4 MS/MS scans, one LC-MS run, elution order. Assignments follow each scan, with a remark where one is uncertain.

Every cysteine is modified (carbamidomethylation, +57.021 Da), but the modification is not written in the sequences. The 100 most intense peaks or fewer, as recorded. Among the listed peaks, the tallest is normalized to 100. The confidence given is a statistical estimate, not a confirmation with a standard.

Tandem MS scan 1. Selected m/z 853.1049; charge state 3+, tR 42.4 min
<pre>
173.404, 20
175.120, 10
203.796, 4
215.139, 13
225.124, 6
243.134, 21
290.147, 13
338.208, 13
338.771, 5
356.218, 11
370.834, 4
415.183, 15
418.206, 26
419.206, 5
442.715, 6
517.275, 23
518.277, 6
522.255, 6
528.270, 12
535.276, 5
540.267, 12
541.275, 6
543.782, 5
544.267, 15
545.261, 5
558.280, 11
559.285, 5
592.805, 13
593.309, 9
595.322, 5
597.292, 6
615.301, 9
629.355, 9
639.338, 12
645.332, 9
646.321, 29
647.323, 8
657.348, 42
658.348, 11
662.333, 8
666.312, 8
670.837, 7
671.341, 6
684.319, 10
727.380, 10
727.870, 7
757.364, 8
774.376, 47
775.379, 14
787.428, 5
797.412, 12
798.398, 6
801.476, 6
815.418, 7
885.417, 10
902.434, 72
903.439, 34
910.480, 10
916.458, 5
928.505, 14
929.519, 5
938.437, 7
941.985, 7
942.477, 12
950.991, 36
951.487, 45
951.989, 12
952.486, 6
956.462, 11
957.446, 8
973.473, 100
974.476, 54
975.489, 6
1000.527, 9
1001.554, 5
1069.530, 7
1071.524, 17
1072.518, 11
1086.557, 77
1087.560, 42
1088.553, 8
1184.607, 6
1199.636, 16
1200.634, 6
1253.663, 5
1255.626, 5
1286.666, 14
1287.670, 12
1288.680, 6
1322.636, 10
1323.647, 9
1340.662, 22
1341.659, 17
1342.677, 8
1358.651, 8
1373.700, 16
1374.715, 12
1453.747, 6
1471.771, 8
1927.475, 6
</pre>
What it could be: {"ELLSDVPTTDLSSILAQQQ(deam)VQDR": "tentative", "ELLSDVPTTDLSSILAQQ(deam)QVQDR": "tentative"}
Localization is not certain.
Peaks accounted for (top candidate): 175.120: y1 | 290.147: y2 | 418.206: y3 | 517.275: y4 | 646.321: y5 | 774.376: y6 | 902.434: y7 | 973.473: y8 | 1086.557: y9 | 543.782: y9++ | 1199.636: y10 | 1286.666: y11 | 1373.700: y12 | 950.991: y17++ | 1000.527: y18++ | 243.134: b2 | 356.218: b3 | 558.280: b5 | 657.348: b6 | 1071.524: b10 | 1184.607: b11 | 442.715: y7-H2O++ | 1069.530: y9-NH3 | 941.985: y17-H2O++ | 942.477: y17-NH3++ | 225.124: b2-H2O | 338.208: b3-H2O | 540.267: b5-H2O | 639.338: b6-H2O | 1340.662: b13-H2O | 1453.747: b14-H2O | 215.139: a2 | 629.355: a6 | 415.183: internal PTTD | 528.270: internal PTTDL | 615.301: internal PTTDLS | 419.206: y3 iso1 | 518.277: y4 iso1 | 541.275: b5-H2O iso1 | 559.285: b5 iso1 | 647.323: y5 iso1 | 658.348: b6 iso1 | 775.379: y6 iso1 | 903.439: y7 iso1 | 951.487: y17++ iso1 | 951.989: y17++ iso2 | 952.486: y17++ iso3 | 974.476: y8 iso1 | 1087.560: y9 iso1 | 1200.634: y10 iso1 | 1287.670: y11 iso1 | 1288.680: y11 iso2 | 1341.659: b13-H2O iso1

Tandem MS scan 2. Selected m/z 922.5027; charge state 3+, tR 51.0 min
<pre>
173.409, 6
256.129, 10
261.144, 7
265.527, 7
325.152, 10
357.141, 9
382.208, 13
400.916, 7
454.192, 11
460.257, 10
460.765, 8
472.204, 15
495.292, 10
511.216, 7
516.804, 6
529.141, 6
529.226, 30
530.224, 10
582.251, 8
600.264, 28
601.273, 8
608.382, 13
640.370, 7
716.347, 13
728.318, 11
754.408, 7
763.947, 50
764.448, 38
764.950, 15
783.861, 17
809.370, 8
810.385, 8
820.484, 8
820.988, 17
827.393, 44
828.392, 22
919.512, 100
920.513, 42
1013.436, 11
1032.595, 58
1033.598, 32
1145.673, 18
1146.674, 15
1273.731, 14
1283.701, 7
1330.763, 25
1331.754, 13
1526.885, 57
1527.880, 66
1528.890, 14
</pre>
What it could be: {"(fo)-INSEGAQVGELLPVGQILPTSTSVSLK": "good"}
Peaks accounted for: 919.512: y9 | 460.257: y9++ | 1032.595: y10 | 516.804: y10++ | 1145.673: y11 | 1273.731: y12 | 1330.763: y13 | 1526.885: y15 | 763.947: y15++ | 820.484: y16++ | 256.129: b2 | 472.204: b4 | 529.226: b5 | 600.264: b6 | 728.318: b7 | 827.393: b8 | 1013.436: b10 | 325.152: b3-H2O | 454.192: b4-H2O | 511.216: b5-H2O | 582.251: b6-H2O | 809.370: b8-H2O | 382.208: internal PVGQ | 495.292: internal PVGQI | 608.382: internal PVGQIL | 530.224: b5 iso1 | 764.448: y15++ iso1 | 764.950: y15++ iso2 | 828.392: b8 iso1 | 920.513: y9 iso1 | 1033.598: y10 iso1 | 1146.674: y11 iso1 | 1527.880: y15 iso1 | 1528.890: y15 iso2

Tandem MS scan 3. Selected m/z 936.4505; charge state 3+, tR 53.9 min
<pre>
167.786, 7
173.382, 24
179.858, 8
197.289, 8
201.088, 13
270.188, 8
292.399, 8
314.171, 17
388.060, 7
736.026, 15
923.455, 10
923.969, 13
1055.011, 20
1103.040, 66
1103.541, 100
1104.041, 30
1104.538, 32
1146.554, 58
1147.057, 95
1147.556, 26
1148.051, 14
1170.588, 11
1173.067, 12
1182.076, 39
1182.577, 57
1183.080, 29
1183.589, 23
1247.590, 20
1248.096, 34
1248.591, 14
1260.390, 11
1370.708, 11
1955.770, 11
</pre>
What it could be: {"EALMASPFDFSELQAN(deam)HILDMTLGR": "fair", "EALMASPFDFSELQ(deam)ANHILDMTLGR": "speculative"}
Localization is not certain.
Peaks accounted for (top candidate): 1170.588: y10 | 923.455: y16++ | 1103.040: y19++ | 1146.554: y20++ | 1182.076: y21++ | 1247.590: y22++ | 201.088: b2 | 314.171: b3 | 1173.067: y21-H2O++ | 1103.541: y19++ iso1 | 1104.041: y19++ iso2 | 1104.538: y19++ iso3 | 1147.057: y20++ iso1 | 1147.556: y20++ iso2 | 1148.051: y20++ iso3 | 1182.577: y21++ iso1 | 1183.080: y21++ iso2 | 1183.589: y21++ iso3 | 1248.096: y22++ iso1 | 1248.591: y22++ iso2

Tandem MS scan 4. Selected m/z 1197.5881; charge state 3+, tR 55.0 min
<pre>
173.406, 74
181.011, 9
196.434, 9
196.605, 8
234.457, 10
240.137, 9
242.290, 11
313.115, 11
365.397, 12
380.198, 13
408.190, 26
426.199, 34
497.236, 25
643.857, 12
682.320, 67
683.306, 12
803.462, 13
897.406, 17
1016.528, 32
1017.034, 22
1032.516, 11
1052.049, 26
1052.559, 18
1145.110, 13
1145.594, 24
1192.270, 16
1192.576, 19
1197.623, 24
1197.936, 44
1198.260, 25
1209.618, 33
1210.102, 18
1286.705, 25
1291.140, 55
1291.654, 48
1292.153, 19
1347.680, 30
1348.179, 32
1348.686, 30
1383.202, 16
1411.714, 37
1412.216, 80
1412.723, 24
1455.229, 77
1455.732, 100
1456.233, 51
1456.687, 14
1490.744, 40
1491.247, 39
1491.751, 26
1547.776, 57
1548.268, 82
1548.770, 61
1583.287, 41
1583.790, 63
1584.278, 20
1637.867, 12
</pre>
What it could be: {"AN(-nh3)GSIANASGALYEWAGGYAFHLPTVADAGKIEASK": "speculative"}
Peaks accounted for: 803.462: y8 | 1286.705: y13 | 643.857: y13++ | 1016.528: y20++ | 1052.049: y21++ | 1209.618: y23++ | 1291.140: y24++ | 1347.680: y25++ | 1383.202: y26++ | 1411.714: y27++ | 1455.229: y28++ | 1490.744: y29++ | 1547.776: y30++ | 1583.287: y31++ | 313.115: b4 | 426.199: b5 | 497.236: b6 | 682.320: b8 | 897.406: b11 | 408.190: b5-H2O | 1017.034: y20++ iso1 | 1052.559: y21++ iso1 | 1348.179: y25++ iso1 | 1348.686: y25++ iso2 | 1412.216: y27++ iso1 | 1412.723: y27++ iso2 | 1455.732: y28++ iso1 | 1456.233: y28++ iso2 | 1491.247: y29++ iso1 | 1491.751: y29++ iso2 | 1548.268: y30++ iso1 | 1548.770: y30++ iso2 | 1583.790: y31++ iso1

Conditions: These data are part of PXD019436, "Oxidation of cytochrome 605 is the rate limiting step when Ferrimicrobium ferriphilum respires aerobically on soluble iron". The sample was taken from Ferrimicrobium acidiphilum DSM 19497. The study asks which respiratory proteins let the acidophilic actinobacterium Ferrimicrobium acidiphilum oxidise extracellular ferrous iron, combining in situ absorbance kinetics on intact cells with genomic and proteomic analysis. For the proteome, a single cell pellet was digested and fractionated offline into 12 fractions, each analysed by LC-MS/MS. Conditions of this sample: strain: DSM 19497; material: cells. enzyme=trypsin. Mass spectrometer: Orbitrap Fusion. Fragmentation method: HCD.